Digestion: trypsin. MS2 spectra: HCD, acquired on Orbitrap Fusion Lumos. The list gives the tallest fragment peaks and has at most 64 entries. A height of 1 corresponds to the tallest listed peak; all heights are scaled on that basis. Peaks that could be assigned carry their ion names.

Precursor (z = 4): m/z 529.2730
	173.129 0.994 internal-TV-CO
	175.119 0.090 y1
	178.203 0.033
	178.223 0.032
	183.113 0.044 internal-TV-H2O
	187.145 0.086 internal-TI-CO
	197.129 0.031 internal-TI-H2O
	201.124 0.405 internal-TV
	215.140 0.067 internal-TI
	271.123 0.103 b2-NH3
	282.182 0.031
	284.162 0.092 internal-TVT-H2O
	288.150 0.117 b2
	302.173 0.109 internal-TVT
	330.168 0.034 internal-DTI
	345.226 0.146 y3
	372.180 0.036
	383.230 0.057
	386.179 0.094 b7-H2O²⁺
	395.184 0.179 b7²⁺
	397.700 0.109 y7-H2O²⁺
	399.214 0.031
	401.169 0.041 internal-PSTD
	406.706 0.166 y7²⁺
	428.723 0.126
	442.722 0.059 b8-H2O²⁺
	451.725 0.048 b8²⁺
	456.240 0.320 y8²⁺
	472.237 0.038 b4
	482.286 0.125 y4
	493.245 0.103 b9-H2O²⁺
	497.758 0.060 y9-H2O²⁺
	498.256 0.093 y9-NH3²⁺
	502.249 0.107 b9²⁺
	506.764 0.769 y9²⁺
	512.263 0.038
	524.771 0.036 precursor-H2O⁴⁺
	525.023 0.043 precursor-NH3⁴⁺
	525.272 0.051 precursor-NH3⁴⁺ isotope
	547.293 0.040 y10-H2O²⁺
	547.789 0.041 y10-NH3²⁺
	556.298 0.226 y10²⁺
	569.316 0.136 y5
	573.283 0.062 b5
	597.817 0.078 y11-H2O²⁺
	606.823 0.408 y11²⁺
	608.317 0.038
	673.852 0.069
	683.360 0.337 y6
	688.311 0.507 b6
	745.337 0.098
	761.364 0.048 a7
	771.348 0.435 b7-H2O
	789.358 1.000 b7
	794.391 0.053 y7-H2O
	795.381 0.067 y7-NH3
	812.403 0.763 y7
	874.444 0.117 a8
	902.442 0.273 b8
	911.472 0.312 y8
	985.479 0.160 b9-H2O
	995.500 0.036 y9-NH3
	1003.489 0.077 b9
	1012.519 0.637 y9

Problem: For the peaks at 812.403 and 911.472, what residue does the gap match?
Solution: The match is valine (V): gap 99.069, residue mass 99.068.

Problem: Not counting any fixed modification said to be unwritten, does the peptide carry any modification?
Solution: No reportable modification.

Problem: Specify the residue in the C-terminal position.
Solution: That is arginine (R).

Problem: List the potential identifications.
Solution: MRPSTDTITVTVENSHGLR
Confidence: 0.99

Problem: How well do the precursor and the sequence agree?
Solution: Theoretical m/z = 529.2719, thus error = +2.0 ppm.

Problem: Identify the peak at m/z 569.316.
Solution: m/z 569.316 is y5: the last 5 residues (SHGLR), charge 1+.

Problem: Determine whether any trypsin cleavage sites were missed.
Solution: Zero missed sites.